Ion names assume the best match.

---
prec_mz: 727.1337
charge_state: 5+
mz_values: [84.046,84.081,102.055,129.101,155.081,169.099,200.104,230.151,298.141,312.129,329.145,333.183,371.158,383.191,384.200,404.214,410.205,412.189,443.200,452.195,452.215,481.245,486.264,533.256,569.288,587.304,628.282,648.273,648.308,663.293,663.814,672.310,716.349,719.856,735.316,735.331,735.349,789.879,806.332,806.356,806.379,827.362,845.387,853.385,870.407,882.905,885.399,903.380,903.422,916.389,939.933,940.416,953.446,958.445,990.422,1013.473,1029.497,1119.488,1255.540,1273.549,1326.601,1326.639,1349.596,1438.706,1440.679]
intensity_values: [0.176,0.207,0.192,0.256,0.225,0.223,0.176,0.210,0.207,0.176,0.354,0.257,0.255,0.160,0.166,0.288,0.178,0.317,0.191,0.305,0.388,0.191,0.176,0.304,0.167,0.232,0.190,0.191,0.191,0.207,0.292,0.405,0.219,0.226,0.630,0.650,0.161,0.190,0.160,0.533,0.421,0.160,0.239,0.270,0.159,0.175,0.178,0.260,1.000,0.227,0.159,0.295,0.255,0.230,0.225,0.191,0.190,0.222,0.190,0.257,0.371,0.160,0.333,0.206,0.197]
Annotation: y3 = 333.183, y4 = 404.214, y5 = 533.256, y6 = 648.273, y7 = 735.316, y8 = 806.356, y9 = 903.422, y9++ = 452.215, y10 = 990.422, y11 = 1119.488, y13 = 1349.596, y17++ = 882.905, b2 = 200.104, b3 = 329.145, b8 = 870.407, b12++ = 672.310, y9-H2O = 885.399, y9-H2O++ = 443.200, y16-H2O++ = 845.387, b4-H2O = 410.205, b5-H2O = 481.245, b8-NH3 = 853.385, b9-H2O = 953.446, b12-NH3 = 1326.601, b12-H2O++ = 663.293, b13-H2O = 1438.706, b13-H2O++ = 719.856, b27-NH3++ = 1440.679, PA internal = 169.099, TK internal = 230.151, PAE internal = 298.141, PASD internal = 371.158, immonium K-NH3 = 84.081, immonium E = 102.055
Peptide matches:
* QAEVANQETKEDLPAENGETKTEESPASDEAGEK (high)
Chemical formula: C147H235N41O66; Theoretical neutral mass: 3630.6293 Da; Precursor mass error: +0.8 ppm; Intensity explained: 57%; Bonds covered: 15 of 33; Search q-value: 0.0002; Protein's organism: Homo sapiens; Measured neutral mass: 3630.632 Da; Stretches of unproven order: Q1-A2, V4-E8, T9-D12, L13-N17, G18-K21, T22-E23, G32-K34

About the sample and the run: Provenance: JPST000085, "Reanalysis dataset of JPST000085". The sample is from Homo sapiens. The sample: strain: 585A1 induced pluripotent stem cell line; material: cells. Enzymatic digestion was performed using trypsin. The instrument in this experiment was TripleTOF 5600.